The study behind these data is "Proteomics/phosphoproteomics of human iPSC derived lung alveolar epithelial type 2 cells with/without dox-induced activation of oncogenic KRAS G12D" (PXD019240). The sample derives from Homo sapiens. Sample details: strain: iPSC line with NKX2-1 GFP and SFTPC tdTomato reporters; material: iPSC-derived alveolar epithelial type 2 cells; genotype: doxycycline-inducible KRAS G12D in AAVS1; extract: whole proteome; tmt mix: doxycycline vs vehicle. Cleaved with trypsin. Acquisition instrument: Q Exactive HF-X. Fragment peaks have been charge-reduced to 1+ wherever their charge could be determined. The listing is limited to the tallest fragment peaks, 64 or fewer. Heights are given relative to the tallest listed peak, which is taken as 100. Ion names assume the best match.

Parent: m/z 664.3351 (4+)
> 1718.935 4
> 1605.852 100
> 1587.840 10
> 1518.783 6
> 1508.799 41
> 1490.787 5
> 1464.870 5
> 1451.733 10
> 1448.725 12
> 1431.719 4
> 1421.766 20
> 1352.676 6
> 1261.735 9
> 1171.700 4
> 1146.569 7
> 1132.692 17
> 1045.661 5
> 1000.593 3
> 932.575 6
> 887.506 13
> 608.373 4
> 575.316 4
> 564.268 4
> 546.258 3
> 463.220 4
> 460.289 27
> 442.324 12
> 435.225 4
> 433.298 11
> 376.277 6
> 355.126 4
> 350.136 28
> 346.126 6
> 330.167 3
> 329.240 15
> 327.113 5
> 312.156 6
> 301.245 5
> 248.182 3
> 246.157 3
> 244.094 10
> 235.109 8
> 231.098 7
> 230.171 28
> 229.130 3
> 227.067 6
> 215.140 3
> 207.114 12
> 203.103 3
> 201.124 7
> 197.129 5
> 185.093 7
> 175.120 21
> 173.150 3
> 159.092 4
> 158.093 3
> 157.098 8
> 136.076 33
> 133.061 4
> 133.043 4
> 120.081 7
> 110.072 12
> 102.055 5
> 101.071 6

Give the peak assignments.
175.120 y1 +R
246.157 y2 +A
460.289 y4 +TI
575.316 y5 +D
932.575 y6 +K(tmt)
1045.661 y7 +L
1132.692 y8 +S
1261.735 y9 +E
1421.766 y10 +C(cam)
1508.799 y11 +S
1605.852 y12 +P
1718.935 y13 +L
235.109 b2 +YA
350.136 b3 +D
463.220 b4 +L
564.268 b5 +T
158.093 y1-NH3
229.130 y2-NH3
1490.787 y11-H2O
1587.840 y12-H2O
546.258 b5-H2O
207.114 a2
435.225 a4
157.098 internal PS-CO
185.093 internal PS
197.129 internal LT-H2O
201.124 internal SL
203.103 internal TE-CO
215.140 internal LT
231.098 internal TE
244.094 internal DQ
312.156 internal DLT-H2O
330.167 internal DLT
346.126 internal TED
101.071 immonium Q
102.055 immonium E
133.043 immonium C(cam)
136.076 immonium Y
230.171 cleaved tag

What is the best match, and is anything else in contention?
YADLTEDQLPSC(cam)ESLK(tmt)DTIAR
Conf.: 99%